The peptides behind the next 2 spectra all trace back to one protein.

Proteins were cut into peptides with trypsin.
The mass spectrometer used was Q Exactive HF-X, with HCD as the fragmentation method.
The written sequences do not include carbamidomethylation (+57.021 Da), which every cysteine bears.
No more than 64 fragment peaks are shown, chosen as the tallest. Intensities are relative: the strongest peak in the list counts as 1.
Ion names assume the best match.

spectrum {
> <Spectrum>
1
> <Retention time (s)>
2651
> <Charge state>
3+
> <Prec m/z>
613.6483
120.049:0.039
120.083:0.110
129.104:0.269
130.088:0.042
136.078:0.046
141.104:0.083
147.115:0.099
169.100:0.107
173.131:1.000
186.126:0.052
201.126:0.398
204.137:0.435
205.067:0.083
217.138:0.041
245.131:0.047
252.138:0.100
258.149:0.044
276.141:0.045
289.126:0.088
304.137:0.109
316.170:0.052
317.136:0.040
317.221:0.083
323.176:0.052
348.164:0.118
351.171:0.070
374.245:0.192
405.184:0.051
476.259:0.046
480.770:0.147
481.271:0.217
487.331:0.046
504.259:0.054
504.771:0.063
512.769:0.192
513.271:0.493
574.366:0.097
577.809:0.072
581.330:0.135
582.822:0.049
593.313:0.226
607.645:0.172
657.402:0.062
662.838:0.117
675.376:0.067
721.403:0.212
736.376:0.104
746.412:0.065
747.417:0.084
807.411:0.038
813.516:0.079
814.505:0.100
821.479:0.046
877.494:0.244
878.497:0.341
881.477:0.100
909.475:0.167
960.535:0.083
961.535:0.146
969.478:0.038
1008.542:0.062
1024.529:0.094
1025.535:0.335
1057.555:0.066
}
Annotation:
  120.083 imm F
  136.078 imm Y
  351.171 b4-NH3+
  504.771 y9++
  582.822 y11++
  593.313 y5+
  607.645 precursor-H2O+++
  662.838 y12++
  721.403 y6+
  736.376 y13++
  807.411 y15++
  909.475 y8+
  969.478 b10-H2O+
  1008.542 y9+
Candidate: QPAAFCGVVGMKPTYGR (almost certain)
Probably co-isolated: SIM[+15.9949]GVM[+15.9949]SLGIGK (2+), giving y1+ 147.115, b2+ 201.126, y2+ 204.137, y3+ 317.221, b3+ 348.164, y4+ 374.245, b4+ 405.184, y5+ 487.331, b5+ 504.259, y6+ 574.366, y9+ 877.494, y10+ 1024.529

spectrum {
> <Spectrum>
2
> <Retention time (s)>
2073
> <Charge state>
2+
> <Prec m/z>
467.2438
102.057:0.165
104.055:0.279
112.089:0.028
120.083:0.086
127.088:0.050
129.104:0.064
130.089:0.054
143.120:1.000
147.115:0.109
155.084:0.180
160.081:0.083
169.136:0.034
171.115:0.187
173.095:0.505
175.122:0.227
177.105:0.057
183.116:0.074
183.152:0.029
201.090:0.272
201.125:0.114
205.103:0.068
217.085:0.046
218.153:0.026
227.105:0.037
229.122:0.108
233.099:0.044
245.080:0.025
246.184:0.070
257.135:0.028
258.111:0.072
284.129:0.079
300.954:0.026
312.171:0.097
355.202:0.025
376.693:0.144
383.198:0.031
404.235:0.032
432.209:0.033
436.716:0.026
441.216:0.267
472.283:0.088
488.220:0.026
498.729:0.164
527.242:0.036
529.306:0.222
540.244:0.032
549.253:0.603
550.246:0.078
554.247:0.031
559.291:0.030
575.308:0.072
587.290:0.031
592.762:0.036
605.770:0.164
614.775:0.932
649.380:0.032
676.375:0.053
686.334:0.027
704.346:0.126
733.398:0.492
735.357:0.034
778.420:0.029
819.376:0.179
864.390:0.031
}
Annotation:
  102.057 imm E
  120.083 imm F
  129.104 y1-H2O+
  130.089 y1-NH3+
  147.115 y1+
  173.095 a2+
  201.090 b2+
  246.184 y2+
  258.111 b3+
  284.129 int. GPE
  383.198 int. GPEV
  472.283 y4+
  529.306 y5+
  676.375 y6+
  733.398 y7+
Candidate: AEGFGPEVK (almost certain)

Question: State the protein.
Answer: Glutamyl-tRNA(Gln) amidotransferase subunit A (gatA, A0A1D2L951, Brochothrix thermosphacta).

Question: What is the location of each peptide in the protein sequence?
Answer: QPAAFCGVVGMKPTYGR (179-195), AEGFGPEVK (346-354).

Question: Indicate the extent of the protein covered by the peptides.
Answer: Coverage = 26/483 residues = 5%.